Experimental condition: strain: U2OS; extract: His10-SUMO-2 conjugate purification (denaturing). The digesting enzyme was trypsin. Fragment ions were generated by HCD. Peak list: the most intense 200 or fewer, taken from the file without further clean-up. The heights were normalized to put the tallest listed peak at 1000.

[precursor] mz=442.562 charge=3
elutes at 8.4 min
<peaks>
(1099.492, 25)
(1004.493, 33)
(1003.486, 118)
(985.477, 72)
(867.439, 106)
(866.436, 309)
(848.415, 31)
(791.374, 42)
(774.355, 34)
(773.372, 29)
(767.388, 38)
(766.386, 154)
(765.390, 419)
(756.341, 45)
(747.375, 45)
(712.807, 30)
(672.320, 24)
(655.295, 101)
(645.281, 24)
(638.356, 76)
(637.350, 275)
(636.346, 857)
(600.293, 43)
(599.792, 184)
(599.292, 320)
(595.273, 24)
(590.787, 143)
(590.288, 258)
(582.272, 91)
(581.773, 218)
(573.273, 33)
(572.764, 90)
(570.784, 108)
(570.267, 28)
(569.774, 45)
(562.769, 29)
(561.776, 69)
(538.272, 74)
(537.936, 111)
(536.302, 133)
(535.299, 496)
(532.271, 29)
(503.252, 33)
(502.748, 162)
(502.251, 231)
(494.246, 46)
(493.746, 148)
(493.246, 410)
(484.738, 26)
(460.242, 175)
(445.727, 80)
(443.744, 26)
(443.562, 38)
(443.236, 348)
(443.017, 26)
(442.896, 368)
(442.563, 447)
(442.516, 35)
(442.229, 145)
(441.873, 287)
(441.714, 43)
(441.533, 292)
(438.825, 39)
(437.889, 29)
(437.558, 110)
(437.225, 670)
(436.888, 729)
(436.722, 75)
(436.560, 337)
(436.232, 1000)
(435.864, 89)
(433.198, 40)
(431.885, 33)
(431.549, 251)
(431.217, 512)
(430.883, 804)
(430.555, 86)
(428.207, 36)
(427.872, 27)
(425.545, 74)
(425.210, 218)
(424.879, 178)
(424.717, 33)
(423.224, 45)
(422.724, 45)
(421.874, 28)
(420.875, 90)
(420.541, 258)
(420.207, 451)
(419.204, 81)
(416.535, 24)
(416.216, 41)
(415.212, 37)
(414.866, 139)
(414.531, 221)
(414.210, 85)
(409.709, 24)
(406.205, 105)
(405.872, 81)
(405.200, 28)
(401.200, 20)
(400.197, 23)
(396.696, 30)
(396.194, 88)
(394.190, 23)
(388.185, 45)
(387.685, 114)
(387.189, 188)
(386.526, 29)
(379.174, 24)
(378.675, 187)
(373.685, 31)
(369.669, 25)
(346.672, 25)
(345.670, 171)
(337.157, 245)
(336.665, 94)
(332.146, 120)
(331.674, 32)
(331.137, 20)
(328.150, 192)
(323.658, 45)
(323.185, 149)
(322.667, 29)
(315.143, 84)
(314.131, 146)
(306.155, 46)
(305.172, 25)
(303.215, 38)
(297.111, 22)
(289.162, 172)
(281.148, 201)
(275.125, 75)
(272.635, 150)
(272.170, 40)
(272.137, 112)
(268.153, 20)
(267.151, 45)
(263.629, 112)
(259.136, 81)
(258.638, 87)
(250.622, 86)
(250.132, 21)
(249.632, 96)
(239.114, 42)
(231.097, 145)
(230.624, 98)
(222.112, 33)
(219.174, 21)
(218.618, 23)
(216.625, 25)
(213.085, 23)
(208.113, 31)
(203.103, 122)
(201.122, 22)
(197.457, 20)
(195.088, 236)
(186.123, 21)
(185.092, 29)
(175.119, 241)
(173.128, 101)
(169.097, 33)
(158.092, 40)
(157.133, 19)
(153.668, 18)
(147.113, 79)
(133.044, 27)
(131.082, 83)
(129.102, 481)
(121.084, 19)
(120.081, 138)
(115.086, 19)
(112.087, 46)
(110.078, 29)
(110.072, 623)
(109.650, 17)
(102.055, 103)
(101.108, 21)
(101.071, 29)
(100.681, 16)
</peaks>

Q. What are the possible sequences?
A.
1) KGHHTETVFNR (99%)

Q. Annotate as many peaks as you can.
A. 175.119 [y1+], 289.162 [y2+], 436.232 [y3+], 218.618 [y3++], 535.299 [y4+], 636.346 [y5+], 765.390 [y6+], 866.436 [y7+], 1003.486 [y8+], 502.251 [y8++], 570.784 [y9++], 599.292 [y10++], 186.123 [b2+], 323.185 [b3+], 460.242 [b4+], 230.624 [b4++], 281.148 [b5++], 345.670 [b6++], 791.374 [b7+], 396.194 [b7++], 445.727 [b8++], 158.092 [y1-NH3+], 272.137 [y2-NH3+], 419.204 [y3-NH3+], 747.375 [y6-H2O+], 424.717 [y7-H2O++], 425.210 [y7-NH3++], 985.477 [y8-H2O+], 493.246 [y8-H2O++], 561.776 [y9-H2O++], 590.288 [y10-H2O++], 169.097 [b2-NH3+], 305.172 [b3-H2O+], 306.155 [b3-NH3+], 222.112 [b4-NH3++], 272.635 [b5-NH3++], 672.320 [b6-H2O+], 336.665 [b6-H2O++], 337.157 [b6-NH3++], 773.372 [b7-H2O+], 774.355 [b7-NH3+], 387.189 [b7-H2O++], 436.722 [b8-H2O++], 101.108 [a1+], 436.560 [parent-H2O+++], 436.888 [parent-NH3+++], 442.563 [parent+++], 173.128 [int. TV-CO], 195.088 [int. GH], 201.122 [int. TV], 203.103 [int. TE-CO], 213.085 [int. TE-H2O], 231.097 [int. TE], 239.114 [int. HT], 275.125 [int. HH], 332.146 [int. GHH], 431.217 [int. TETV], 102.055 [imm. E], 110.072 [imm. H], 112.087 [imm. R-NH3], 120.081 [imm. F], 121.084 [imm. F 13C], 396.696 [b7++ 13C], 437.225 [parent-NH3+++ 13C], 437.558 [parent-NH3+++ 13C2], 437.889 [parent-NH3+++ 13C3], 442.896 [parent+++ 13C], 493.746 [y8-H2O++ 13C], 494.246 [y8-H2O++ 13C2], 502.748 [y8++ 13C], 503.252 [y8++ 13C2], 536.302 [y4+ 13C], 590.787 [y10-H2O++ 13C], 599.792 [y10++ 13C], 600.293 [y10++ 13C2], 637.350 [y5+ 13C], 638.356 [y5+ 13C2], 867.439 [y7+ 13C], 1004.493 [y8+ 13C]